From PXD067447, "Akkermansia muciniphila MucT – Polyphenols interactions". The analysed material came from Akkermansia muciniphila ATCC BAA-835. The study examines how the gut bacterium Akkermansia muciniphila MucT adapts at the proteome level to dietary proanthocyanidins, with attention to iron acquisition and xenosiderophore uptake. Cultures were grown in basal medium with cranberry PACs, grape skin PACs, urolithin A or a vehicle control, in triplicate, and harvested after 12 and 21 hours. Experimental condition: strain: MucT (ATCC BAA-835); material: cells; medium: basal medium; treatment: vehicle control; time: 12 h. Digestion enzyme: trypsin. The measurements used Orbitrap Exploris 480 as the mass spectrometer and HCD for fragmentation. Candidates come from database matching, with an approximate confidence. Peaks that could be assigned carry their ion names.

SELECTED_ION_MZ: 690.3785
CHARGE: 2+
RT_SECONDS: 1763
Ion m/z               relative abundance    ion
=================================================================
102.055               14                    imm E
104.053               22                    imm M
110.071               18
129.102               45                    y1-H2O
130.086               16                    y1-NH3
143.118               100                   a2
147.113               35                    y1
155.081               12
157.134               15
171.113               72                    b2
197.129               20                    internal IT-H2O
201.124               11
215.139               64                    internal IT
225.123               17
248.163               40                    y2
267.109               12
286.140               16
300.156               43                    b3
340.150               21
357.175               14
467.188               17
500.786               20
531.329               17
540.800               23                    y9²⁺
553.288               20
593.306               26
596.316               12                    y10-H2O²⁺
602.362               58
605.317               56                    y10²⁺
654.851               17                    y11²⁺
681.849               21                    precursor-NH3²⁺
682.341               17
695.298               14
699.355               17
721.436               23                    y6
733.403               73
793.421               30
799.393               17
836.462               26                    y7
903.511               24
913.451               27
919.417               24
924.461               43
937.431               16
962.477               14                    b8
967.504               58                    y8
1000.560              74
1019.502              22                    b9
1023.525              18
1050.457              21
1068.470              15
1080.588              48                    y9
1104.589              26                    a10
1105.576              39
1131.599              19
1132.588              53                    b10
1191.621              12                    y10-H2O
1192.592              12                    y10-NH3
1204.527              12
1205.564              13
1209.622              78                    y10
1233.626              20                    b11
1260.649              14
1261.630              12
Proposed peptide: AVELMDRFGITK
How sure: 90%
Theoretical neutral mass: 1378.7279 Da; Backbone bonds with an ion: 10 of 11; Protein's organism: Akkermansia muciniphila; Precursor neutral mass: 1378.742 Da; Residues whose order the peaks leave open: R7-F8
Apparently also in the isolation window: ELDIAEHEMPGLMAVREK (3+, m/z 690.01): 531.329 y4, 602.362 y5, 733.403 y6, 903.511 y8, 937.431 b8, 1000.560 y9, 1068.470 b9, 1131.599 y10, 1260.649 y11